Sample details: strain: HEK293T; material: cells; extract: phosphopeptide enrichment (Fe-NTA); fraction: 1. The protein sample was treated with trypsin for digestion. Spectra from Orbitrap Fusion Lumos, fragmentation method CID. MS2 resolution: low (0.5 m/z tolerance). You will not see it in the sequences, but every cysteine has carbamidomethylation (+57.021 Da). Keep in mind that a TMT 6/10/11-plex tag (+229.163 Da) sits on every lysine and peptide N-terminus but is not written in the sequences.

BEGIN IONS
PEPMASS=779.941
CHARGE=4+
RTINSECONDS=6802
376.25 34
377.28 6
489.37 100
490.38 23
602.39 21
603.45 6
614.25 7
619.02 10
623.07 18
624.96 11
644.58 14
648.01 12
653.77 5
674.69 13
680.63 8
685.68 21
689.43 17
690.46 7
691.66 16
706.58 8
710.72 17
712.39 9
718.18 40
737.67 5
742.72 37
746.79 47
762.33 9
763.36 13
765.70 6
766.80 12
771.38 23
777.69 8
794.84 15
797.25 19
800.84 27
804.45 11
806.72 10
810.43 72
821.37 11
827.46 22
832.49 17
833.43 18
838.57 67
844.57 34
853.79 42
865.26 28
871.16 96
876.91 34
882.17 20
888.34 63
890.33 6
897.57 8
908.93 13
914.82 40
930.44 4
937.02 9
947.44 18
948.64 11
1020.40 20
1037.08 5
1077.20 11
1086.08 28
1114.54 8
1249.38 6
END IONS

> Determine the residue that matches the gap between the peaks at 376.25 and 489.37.
The spacing of 113.12 matches leucine or isoleucine (L/I), whose residue mass is 113.08.

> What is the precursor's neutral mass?
Subtract 1.00728 from the m/z and multiply the result by 4: 3115.735 Da.

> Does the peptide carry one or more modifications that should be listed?
Yes. To report: phosphorylation on S13.

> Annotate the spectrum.
y1 +K: 376.25
y2 +L: 489.37
y3 +I: 602.39
y4 +S: 689.43
y6 +NS: 890.33
y7 +G: 947.44
y10^2 +PSL: 623.07
y11^2 +S(ph): 706.58
y12^2 +L: 763.36
b8^2: 644.58
b9^2 +F: 718.18
b10^2 +G: 746.79
b11^2 +T: 797.25
b12^2 +L: 853.79
b16^2: 1086.08
b17^2 +G: 1114.54
y7-NH3: 930.44
b12-H2O^2: 844.57
b13-H3PO4^2: 888.34
b16-H3PO4^2: 1037.08
b13^2 or b14-H3PO4^2: 937.02
y1 iso1: 377.28
y2 iso1: 490.38
y3 iso1: 603.45
y4 iso1: 690.46
y7 iso1: 948.64

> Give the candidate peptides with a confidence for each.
{"KPAFNLSAFGTLS(ph)PSLGNSSILK": 0.90}

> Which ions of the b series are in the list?
b8, b9, b10, b11, b12, b16 and b17.

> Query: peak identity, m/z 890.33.
The peak at m/z 890.33 belongs to y6, i.e. the last 6 residues (NSSILK), charge 1+.

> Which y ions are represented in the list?
y1, y2, y3, y4, y6, y7, y10, y11 and y12.